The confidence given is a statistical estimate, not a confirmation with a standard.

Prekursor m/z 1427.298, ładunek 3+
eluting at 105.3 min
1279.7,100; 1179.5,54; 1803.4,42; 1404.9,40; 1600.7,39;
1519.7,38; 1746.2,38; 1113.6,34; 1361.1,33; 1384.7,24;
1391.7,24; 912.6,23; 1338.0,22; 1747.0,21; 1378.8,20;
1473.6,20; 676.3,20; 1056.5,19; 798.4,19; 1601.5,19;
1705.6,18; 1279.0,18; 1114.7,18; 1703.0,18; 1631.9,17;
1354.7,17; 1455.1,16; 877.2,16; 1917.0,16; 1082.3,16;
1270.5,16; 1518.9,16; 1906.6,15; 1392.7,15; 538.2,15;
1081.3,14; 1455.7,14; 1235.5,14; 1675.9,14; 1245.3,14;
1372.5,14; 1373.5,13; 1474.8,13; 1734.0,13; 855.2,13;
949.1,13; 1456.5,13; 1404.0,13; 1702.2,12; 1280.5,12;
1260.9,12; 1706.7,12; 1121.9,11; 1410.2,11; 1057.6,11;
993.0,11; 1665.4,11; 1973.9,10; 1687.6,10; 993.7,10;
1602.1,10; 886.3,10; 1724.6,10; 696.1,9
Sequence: [Acetyl]-SGFDNLNSGFYQTSYSIDEQSQQSYDYGGSGGPYSK[TMTpro]
Confidence: very high
Alternative assignments: nothing close
Matched intensity: 42%
Bond coverage: 18 of 35
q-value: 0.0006
Protein: Protein YIPF5 (Yipf5, Q9EQQ2)
Organism: Mus musculus
Neutral mass: 4278.872 Da
Fragment assignments:
- 538.2: y_2
- 798.4: y_4
- 912.6: y_6
- 1056.5: y_8
- 1113.6: y_9
- 1391.7: y_11
- 993.0: y_16²⁺
- 1121.9: y_18²⁺
- 1235.5: y_20²⁺
- 1279.0: y_21²⁺
- 1455.1: y_24²⁺
- 1518.9: y_25²⁺
- 1600.7: y_26²⁺
- 1702.2: y_28²⁺
- 1746.2: y_29²⁺
- 1973.9: y_33²⁺
- 676.3: b_6
- 1372.5: b_12
- 1473.6: b_13
- 1455.7: b_13-H2O
- 1705.6: b_15-H2O
- 1675.9: b_30-H2O²⁺
- 1354.7: b_24-H2O²⁺ or b_12-H2O
- 1057.6: y_8 isotope
- 1114.7: y_9 isotope
- 1373.5: b_12 isotope
- 1392.7: y_11 isotope
- 1456.5: b_13-H2O isotope
- 1474.8: b_13 isotope

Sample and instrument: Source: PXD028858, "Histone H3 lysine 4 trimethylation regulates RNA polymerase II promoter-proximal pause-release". Sample origin: Mus musculus. Sample conditions: strain: E14 embryonic stem cells, DPY30-mAID; material: cells; extract: immunoprecipitate; mixed conditions: vehicle (DMSO) 0 h and auxin 8 h; anti-RNA polymerase II and IgG control pull-downs. Digest: trypsin. For these measurements the instrument was Orbitrap Fusion Lumos and fragmentation was done by CID. Fragments were measured at unit resolution, so match them within 0.5 m/z.